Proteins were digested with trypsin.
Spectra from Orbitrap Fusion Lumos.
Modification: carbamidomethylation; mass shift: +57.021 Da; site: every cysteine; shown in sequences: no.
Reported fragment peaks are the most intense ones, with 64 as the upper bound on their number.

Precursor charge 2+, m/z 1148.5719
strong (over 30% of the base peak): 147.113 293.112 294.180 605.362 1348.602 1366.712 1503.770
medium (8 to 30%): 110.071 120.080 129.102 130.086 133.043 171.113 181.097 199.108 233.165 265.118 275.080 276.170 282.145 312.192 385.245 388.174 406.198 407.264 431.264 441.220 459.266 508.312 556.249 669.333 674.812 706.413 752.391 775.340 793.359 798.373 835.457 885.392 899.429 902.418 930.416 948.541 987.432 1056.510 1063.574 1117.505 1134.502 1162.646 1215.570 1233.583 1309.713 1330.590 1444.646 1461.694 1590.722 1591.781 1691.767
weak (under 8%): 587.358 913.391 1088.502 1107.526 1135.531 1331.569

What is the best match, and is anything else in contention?
1. EYLCNLHGFVDIETPTLFK: almost certain, 99%

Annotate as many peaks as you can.
605.362: y_5 | 294.180: y_2 | 1366.712: y_12 | 1348.602: b_11 | 293.112: b_2 | 1503.770: y_13 | 147.113: y_1 | 265.118: a_2 | 930.416: b_7 | 181.097: int(TP-H2O) | 129.102: y_1-H2O | 199.108: int(TP) | 706.413: y_6 | 1134.502: b_9 | 407.264: y_3 | 1461.694: b_12 | 275.080: int(CN) | 312.192: int(PTL) | 948.541: y_8 | 1590.722: b_13 | 987.432: b_8 | 902.418: a_7 | 835.457: y_7 | 1233.583: b_10 | 110.071: imm H | 171.113: int(TP-CO) | 793.359: b_6 | 406.198: b_3 | 276.170: y_2-H2O | 1691.767: b_14 | 1063.574: y_9 | 133.043: imm C(cam) | 120.080: imm F | 775.340: b_6-H2O | 1330.590: b_11-H2O | 752.391: y_13²⁺ | 674.812: b_11²⁺ | 1309.713: y_11 | 1162.646: y_10 | 1215.570: b_10-H2O | 508.312: y_4 | 130.086: y_1-NH3 | 1444.646: b_12-NH3 | 913.391: b_7-NH3 | 587.358: y_5-H2O | 1331.569: b_11-NH3

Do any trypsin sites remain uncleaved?
There are none.

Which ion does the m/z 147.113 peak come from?
The identity of the m/z 147.113 peak is y_1: the last residue (K), charge 1+.

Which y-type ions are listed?
y1, y2, y3, y4, y5, y6, y7, y8, y9, y10, y11, y12 and y13.